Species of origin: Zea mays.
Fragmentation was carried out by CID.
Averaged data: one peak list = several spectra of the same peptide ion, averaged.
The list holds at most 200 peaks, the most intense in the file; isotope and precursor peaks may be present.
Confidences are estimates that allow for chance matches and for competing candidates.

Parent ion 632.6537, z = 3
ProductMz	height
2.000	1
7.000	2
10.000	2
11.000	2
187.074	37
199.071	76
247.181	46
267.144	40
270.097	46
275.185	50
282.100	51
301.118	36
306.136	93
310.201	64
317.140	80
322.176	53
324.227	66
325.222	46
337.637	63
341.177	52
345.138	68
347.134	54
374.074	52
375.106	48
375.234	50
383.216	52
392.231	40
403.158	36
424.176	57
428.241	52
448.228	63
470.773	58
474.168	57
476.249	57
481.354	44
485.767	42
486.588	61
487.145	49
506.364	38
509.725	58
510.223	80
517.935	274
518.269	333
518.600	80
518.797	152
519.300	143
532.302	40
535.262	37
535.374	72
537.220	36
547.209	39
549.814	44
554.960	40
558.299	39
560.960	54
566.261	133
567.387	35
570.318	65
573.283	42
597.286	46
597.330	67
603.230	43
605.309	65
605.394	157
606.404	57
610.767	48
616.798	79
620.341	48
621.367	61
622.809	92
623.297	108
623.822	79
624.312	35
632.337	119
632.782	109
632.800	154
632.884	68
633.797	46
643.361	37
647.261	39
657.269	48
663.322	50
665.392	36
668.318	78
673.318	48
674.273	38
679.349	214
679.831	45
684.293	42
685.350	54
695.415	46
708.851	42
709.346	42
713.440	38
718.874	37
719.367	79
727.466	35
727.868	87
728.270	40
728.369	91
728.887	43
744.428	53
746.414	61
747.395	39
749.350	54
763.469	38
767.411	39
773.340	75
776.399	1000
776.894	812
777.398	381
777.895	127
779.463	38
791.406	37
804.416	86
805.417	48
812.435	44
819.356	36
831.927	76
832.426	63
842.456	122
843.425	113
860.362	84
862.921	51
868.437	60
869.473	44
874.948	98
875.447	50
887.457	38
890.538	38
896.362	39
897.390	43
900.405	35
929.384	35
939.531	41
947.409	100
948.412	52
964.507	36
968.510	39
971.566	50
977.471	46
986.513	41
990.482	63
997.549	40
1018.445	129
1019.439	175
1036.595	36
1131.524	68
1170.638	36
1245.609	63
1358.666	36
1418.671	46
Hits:
1) ASGEPPLLLASSVHC(+57.02)AMR (confidence 99%)
Modified residues: carbamidomethylation on C15; Chemical formula: C80H134N24O25S2; Monoisotopic mass: 1894.9393 Da; Explained intensity: 39%; Protein match: Indole-3-acetaldehyde oxidase (AO2, O23888); Location: 1271-1288; Protein's organism: Zea mays; Residues whose order the peaks leave open: A1-E4, C15-R18
Peak labels:
  537.220 y4
  674.273 y5
  337.637 y5 2+
  773.340 y6
  860.362 y7
  947.409 y8
  1018.445 y9
  509.725 y9 2+
  1131.524 y10
  566.261 y10 2+
  622.809 y11 2+
  679.349 y12 2+
  727.868 y13 2+
  776.399 y14 2+
  345.138 b4
  657.269 y5-NH3
  929.384 y8-H2O
  718.874 y13-H2O 2+
  719.367 y13-NH3 2+
  767.411 y14-H2O 2+
  831.927 y15-H2O 2+
  424.176 b5-H2O
  747.395 b8-H2O
  317.140 a4
  324.227 int PLL
  605.394 int PPLLLA
  606.404 int PPLLLA M+1
  728.369 y13 2+ M+1
  776.894 y14 2+ M+1
  777.398 y14 2+ M+2
  777.895 y14 2+ M+3
  832.426 y15-H2O 2+ M+1
  948.412 y8 M+1